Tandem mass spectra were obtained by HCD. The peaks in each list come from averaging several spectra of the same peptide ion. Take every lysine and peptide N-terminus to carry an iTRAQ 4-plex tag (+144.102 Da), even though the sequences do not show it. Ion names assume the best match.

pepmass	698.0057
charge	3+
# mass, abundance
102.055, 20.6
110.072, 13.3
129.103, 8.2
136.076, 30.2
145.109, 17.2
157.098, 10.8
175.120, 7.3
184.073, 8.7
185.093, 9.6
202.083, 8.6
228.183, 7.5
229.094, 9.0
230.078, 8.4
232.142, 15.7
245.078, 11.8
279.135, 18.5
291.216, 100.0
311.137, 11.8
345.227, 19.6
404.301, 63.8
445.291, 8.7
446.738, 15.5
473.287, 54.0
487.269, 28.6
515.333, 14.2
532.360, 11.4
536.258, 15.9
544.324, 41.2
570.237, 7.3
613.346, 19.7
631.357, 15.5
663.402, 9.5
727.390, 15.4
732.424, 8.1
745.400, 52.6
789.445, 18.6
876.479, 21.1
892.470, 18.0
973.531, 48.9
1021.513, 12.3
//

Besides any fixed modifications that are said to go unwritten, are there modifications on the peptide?
Yes, this peptide carries phosphorylation on S12.

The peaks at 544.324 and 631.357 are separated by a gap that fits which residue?
Measured gap 87.033 versus residue mass 87.032: a match to serine (S).

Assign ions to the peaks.
291.216 y1; 404.301 y2; 532.360 y3; 663.402 y4; 536.258 y8 2+; 232.142 b1; 345.227 b2; 473.287 b3; 544.324 b4; 631.357 b5; 745.400 b6; 892.470 b7; 1021.513 b8; 515.333 y3-NH3; 732.424 y5-H3PO4; 789.445 y6-H3PO4; 876.479 y7-H3PO4; 973.531 y8-H3PO4; 487.269 y8-H3PO4 2+; 613.346 b5-H2O; 727.390 b6-H2O; 445.291 a3; 157.098 internal PS-CO; 184.073 internal SN-H2O; 185.093 internal PS; 202.083 internal SN; 102.055 Imm-E; 145.109 tag ion

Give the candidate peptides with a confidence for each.
SIQASNFEPSGS(ph)MQLK, 0.95

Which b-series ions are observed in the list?
b1, b2, b3, b4, b5, b6, b7 and b8.

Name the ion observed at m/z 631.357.
m/z 631.357 is identified as b5, representing the first 5 residues (SIQAS), charge 1+.

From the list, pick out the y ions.
y1, y2, y3, y4 and y8.